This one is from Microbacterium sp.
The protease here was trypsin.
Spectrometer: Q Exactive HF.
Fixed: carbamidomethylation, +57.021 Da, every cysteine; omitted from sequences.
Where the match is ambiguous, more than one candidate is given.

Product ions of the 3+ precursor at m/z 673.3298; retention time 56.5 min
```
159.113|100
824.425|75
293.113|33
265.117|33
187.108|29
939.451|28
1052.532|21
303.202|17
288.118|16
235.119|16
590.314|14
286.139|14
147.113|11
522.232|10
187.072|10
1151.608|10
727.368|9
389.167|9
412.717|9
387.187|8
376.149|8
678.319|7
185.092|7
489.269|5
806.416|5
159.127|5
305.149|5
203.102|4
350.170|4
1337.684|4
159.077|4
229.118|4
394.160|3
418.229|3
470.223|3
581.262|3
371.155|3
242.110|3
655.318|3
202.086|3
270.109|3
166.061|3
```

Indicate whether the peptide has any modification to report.
The answer is no.

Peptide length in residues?
19 residues.

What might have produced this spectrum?
SVYETTGEVIDPHTADGVK (very high, 99%)

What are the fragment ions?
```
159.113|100 a2+
824.425|75 y8+
293.113|33 int(YE)
265.117|33 int(YE-CO)
187.108|29 b2+
939.451|28 y9+
1052.532|21 y10+
303.202|17 y3+
288.118|16 int(TGE)
235.119|16 int(PH)
590.314|14 y6+
286.139|14 int(GEV)
147.113|11 y1+
522.232|10 int(PHTAD)
187.072|10 int(GE)
1151.608|10 y11+
727.368|9 y7+
389.167|9 int(ETTG)
412.717|9 y8++
387.187|8 int(TGEV)
376.149|8 int(YET-H2O)
678.319|7 unassigned
185.092|7 int(TT-H2O)
489.269|5 y5+
806.416|5 y8-H2O+
159.127|5 unassigned
305.149|5 unassigned
203.102|4 int(TT)
350.170|4 b3+
1337.684|4 unassigned
159.077|4 int(TG)
229.118|4 int(EV)
394.160|3 int(YET)
418.229|3 y4+
470.223|3 unassigned
581.262|3 unassigned
371.155|3 unassigned
242.110|3 unassigned
655.318|3 unassigned
202.086|3 unassigned
270.109|3 int(TGE-H2O)
166.061|3 unassigned
```